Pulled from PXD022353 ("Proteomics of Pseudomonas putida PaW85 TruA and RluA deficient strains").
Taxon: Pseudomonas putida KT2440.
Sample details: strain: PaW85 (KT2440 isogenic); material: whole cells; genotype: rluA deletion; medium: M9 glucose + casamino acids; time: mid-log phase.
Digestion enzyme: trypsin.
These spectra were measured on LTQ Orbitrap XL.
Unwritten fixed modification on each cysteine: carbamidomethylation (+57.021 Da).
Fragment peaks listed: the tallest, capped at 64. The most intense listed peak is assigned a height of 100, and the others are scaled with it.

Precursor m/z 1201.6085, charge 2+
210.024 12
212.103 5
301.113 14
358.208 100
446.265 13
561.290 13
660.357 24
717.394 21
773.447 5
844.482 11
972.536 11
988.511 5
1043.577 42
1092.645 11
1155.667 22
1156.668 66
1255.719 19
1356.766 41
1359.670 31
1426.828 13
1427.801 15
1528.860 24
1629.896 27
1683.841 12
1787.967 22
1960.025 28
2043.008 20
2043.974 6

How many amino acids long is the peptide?
Length: 25 residues.

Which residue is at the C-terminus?
Lysine [K].

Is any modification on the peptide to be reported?
Yes, it is modified: deamidation on N21.

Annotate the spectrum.
y4: 446.265
y5 +N(deam): 561.290
y6 +V: 660.357
y7 +I: 773.447
y8 +A: 844.482
y9 +Q: 972.536
y10 +A: 1043.577
y11 +L: 1156.668
y12 +V: 1255.719
y13 +T: 1356.766
y14 +A: 1427.801
y15 +T: 1528.860
y16 +T: 1629.896
y18 +GT: 1787.967
y20 +GD: 1960.025
b3 +AND: 301.113

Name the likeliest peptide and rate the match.
1. ANDAAGDGTTTATVLAQAIVN(deam)EGLK (confidence 0.98)

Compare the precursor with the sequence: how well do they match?
Error +2.2 ppm vs. calculated m/z 1201.6059.

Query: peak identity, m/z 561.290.
mz=561.290; ion=y5; description=the last 5 residues (NEGLK), charge 1+

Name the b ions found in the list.
b3.